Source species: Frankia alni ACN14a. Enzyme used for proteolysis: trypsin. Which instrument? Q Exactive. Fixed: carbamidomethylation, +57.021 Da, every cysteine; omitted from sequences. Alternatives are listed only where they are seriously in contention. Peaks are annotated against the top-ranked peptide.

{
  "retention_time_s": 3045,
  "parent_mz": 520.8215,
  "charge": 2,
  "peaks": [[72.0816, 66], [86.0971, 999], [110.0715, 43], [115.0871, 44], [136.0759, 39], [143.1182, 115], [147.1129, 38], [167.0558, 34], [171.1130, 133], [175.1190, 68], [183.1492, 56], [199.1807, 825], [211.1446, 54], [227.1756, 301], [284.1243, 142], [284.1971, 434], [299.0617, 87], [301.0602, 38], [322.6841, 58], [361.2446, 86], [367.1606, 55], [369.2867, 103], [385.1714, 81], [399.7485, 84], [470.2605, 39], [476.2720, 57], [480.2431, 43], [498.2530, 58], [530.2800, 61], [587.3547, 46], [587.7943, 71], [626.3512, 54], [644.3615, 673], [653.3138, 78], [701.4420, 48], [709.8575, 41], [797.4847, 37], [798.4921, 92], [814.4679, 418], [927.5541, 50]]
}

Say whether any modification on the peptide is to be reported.
None to report.

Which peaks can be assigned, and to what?
* 147.1129 = y1
* 361.2446 = y3
* 476.2720 = y4
* 644.3615 = y6
* 322.6841 = y6^2
* 814.4679 = y8
* 927.5541 = y9
* 227.1756 = b2
* 284.1971 = b3
* 530.2800 = y5-NH3
* 626.3512 = y6-H2O
* 199.1807 = a2
* 143.1182 = int. LG-CO
* 171.1130 = int. LG
* 183.1492 = int. LP-CO
* 211.1446 = int. LP
* 284.1243 = int. PAD
* 385.1714 = int. PADT
* 498.2530 = int. PADTL
* 86.0971 = imm(L/I)

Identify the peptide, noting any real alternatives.
LLGLPADTLK
Confidence in the match: very high, 99%